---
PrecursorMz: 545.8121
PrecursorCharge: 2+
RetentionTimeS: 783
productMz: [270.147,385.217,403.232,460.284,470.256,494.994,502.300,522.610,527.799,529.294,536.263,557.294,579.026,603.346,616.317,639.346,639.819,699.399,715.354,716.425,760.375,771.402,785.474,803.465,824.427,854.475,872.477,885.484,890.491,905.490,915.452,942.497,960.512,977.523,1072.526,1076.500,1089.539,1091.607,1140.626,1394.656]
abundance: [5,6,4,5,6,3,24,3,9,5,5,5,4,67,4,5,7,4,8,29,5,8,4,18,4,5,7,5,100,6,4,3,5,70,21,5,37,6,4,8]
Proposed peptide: LSSSLTVQQK [0.99]
Modifications: none
Molecular formula: C46H83N13O17
Monoisotopic mass: 1089.6030 Da
Precursor mass error: +6.1 ppm
Backbone bonds with an ion: 7 of 9
Order not shown by the fragments: Q8-K10
Fragment assignments: 270.147: b3-H2O | 385.217: y3-H2O | 403.232: y3 | 470.256: b5-H2O | 502.300: y4 | 603.346: y5 | 699.399: y6-NH3 | 716.425: y6 | 803.465: y7 | 872.477: y8-H2O | 890.491: y8 | 960.512: y9-NH3 | 977.523: y9

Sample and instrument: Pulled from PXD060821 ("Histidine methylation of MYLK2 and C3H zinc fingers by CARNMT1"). The study covers Caenorhabditis elegans and Homo sapiens. Sample conditions: strain: Flp-In T-REx 293 (HEK293-derived). The proteins had been digested by trypsin. Data acquired on timsTOF Pro.